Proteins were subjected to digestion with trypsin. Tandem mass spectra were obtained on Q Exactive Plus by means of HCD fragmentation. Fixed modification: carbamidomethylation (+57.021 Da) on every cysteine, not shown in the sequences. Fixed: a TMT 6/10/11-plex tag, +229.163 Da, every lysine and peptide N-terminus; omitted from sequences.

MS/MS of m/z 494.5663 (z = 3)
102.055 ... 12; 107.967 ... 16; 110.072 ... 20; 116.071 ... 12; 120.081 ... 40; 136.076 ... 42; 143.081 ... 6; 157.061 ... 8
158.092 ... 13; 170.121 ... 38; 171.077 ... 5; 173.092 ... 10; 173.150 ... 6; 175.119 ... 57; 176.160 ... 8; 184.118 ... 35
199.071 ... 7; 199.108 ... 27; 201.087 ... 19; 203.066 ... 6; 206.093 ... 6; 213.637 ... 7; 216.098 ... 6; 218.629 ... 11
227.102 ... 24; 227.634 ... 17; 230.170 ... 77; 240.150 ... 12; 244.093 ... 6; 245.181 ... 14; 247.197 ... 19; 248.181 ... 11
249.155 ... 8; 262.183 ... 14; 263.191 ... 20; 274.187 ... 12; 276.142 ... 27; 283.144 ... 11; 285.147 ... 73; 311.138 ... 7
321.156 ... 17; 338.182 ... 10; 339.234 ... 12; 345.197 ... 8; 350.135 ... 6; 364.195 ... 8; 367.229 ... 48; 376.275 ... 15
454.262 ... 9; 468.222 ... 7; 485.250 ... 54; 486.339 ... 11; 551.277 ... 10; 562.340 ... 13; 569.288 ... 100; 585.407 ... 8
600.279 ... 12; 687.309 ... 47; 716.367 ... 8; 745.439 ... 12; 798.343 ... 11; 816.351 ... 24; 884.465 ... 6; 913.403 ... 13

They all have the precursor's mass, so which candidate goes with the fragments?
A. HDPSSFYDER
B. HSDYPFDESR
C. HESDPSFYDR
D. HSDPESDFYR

D
Matched b and y ions per candidate: 4 for A, 8 for B, 5 for C and 13 for D.

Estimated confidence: confident
Peak assignments: b3 = 569.288; cleaved tag = 230.170; b3++ = 285.147; y1 = 175.119; y3 = 485.250; b1 = 367.229; y5 = 687.309; imm. Y = 136.076; imm. F = 120.081; b1++ = 184.118; internal-PE-CO = 199.108; b3-H2O++ = 276.142; y6 = 816.351; internal-PE = 227.102; imm. H = 110.072; b2++ = 227.634; y2-NH3 = 321.156; y7 = 913.403; y1-NH3 = 158.092; imm. E = 102.055; y4 = 600.279; a1 = 339.234; b2-H2O++ = 218.629; internal-FY-CO = 283.144; y6-H2O = 798.343; y2 = 338.182; b3-H2O = 551.277; b2 = 454.262; internal-FY = 311.138; y3-NH3 = 468.222; internal-SD = 203.066; internal-SDF = 350.135